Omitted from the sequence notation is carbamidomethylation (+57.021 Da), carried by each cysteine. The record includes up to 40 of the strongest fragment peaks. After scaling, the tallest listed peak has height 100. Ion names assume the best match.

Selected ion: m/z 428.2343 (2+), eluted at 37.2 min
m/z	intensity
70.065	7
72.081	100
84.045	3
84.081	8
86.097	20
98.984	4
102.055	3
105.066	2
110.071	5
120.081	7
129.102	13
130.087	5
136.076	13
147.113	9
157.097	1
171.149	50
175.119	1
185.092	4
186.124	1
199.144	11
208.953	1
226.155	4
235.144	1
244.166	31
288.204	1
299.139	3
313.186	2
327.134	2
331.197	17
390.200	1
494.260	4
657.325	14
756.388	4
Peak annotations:
ion	m/z
y1	147.113
y2	244.166
y3	331.197
y4	494.260
y5	657.325
y6	756.388
b2	199.144
y1-H2O	129.102
y1-NH3	130.087
y2-H2O	226.155
y3-H2O	313.186
a2	171.149
int. SP-CO	157.097
int. SP	185.092
int. YY-CO	299.139
int. YY	327.134
Imm-P	70.065
Imm-V	72.081
Imm-K-NH3	84.081
Imm-Y	136.076
Proposed sequence: VVYYSPK [confident]
Mods: none
Theoretical neutral mass: 854.4538 Da
Precursor mass error: +0.3 ppm
Matched intensity: 85%
Backbone bonds with an ion: 6 of 6
Observed mass: 854.454 Da

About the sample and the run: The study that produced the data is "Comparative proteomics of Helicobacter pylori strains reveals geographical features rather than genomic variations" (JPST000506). The sample: organism: Helicobacter pylori. Digestion enzyme: trypsin.